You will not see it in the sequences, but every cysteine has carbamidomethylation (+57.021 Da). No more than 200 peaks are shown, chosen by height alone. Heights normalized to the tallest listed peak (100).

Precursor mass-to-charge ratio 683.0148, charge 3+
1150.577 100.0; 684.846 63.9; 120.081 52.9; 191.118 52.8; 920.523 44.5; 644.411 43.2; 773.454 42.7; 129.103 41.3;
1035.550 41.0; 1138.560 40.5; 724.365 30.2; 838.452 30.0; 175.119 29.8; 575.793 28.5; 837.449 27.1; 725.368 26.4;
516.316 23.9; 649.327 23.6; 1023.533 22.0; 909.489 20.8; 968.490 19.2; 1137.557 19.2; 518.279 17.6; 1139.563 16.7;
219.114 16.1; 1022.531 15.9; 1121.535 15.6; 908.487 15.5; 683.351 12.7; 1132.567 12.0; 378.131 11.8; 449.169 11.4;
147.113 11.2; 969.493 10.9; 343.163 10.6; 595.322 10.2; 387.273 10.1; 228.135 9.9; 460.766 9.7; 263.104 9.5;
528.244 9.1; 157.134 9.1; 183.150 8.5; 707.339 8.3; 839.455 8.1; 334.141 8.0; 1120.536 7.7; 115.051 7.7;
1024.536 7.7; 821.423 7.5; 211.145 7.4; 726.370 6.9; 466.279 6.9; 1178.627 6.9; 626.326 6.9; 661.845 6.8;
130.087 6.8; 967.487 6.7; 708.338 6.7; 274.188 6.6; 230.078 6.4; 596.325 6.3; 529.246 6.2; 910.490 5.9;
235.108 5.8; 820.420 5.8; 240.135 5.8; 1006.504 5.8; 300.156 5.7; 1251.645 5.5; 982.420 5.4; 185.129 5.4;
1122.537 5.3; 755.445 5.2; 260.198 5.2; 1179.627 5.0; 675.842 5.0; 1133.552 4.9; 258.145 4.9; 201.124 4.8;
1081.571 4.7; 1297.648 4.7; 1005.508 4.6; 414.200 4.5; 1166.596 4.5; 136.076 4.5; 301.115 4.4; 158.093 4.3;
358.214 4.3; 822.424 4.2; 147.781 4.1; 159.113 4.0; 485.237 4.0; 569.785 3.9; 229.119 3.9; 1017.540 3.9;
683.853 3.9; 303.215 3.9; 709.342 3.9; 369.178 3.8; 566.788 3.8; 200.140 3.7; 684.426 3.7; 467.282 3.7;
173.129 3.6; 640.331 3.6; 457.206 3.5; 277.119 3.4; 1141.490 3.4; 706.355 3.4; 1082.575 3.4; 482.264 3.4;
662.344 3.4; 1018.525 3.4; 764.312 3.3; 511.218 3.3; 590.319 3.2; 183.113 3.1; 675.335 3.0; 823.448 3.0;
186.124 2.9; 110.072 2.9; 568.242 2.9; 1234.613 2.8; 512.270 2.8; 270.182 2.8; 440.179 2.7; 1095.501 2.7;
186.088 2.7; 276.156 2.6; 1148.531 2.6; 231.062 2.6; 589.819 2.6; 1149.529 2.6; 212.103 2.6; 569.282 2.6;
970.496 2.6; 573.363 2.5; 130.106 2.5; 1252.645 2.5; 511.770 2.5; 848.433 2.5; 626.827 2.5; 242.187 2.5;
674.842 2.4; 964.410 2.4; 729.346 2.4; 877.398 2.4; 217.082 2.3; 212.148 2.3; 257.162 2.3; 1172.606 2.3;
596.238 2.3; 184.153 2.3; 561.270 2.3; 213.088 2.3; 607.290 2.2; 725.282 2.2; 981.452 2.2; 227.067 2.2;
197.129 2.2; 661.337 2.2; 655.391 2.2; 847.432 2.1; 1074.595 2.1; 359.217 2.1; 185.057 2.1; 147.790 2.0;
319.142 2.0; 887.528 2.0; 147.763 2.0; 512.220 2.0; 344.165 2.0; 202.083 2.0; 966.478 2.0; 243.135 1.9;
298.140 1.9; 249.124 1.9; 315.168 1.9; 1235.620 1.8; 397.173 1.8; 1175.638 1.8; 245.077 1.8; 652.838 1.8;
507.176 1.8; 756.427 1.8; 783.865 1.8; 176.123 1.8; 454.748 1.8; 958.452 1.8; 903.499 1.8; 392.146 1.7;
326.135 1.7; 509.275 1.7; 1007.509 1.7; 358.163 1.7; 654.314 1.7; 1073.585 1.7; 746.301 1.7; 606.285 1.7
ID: no peptide assigned
Precursor neutral mass: 2046.023 Da

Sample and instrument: This sample is of Borreliella burgdorferi origin.